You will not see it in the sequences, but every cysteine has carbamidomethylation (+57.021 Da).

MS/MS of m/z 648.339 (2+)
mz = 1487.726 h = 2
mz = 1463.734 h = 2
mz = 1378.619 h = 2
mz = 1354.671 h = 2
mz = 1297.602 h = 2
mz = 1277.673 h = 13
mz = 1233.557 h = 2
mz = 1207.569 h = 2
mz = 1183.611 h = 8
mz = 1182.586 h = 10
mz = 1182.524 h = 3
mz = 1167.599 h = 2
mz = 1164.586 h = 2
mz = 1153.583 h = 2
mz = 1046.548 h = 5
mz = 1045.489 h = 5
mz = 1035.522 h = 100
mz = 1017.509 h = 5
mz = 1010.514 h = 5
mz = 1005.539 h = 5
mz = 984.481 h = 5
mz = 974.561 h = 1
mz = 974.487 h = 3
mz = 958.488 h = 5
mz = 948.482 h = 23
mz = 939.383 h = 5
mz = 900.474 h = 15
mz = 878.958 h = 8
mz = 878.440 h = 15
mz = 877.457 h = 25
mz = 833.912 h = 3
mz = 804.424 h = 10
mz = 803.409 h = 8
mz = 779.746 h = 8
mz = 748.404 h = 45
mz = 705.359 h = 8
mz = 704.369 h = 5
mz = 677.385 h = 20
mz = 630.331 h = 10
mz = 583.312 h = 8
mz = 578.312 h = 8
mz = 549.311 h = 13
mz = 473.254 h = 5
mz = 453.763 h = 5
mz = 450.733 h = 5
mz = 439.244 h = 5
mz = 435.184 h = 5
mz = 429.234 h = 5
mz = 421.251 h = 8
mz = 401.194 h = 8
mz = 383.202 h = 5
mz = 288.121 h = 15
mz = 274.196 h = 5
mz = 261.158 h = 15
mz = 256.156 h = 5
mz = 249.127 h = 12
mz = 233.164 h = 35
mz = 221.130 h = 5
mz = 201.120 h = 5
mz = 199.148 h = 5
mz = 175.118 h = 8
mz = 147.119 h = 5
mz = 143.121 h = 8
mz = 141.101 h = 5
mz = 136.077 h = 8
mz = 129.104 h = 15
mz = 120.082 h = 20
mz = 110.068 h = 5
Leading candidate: IFSAEAQQFVR (confidence 99%)
Modified residues: none
Share of listed intensity explained: 48%
Backbone bonds with an ion: 8 of 10
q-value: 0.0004
Neutral mass: 1294.663 Da
Residues the ladder does not order: A6-Q7, F9-V10
Peak assignments: y9 = 1035.522 | y6 = 748.404 | a2 = 233.164 | y7 = 877.457 | y8 = 948.482 | immonium F = 120.082 | b2 = 261.158 | y4 = 549.311 | y10 = 1182.586 | y1 = 175.118 | y3 = 421.251 | int. FSAE = 435.184 | y9-H2O = 1017.509 | y10-H2O = 1164.586

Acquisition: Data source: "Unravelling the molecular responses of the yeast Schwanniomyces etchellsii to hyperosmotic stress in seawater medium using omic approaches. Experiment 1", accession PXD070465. Recorded for this sample: organism: Schwanniomyces etchellsii; strain: CECT 11406; material: yeast cells. The sample was digested using trypsin. Mass spectrometer: TripleTOF 6600+.